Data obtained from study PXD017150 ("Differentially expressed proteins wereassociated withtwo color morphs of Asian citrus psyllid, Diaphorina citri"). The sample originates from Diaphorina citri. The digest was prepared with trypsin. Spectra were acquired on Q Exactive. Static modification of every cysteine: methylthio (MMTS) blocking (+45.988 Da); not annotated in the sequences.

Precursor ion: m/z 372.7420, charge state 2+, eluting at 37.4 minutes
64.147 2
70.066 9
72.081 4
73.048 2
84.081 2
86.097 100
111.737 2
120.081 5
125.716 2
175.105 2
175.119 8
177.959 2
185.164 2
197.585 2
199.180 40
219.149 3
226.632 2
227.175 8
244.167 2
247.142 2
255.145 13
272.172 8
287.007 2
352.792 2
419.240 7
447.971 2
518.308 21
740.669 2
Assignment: LLGSKAR (about even)
Observed mass: 743.469 Da
Fragment matches: K-NH3 immonium at 84.081, L/I immonium at 86.097, y1 at 175.119, a2 at 199.180, b2 at 227.175, y5 at 518.308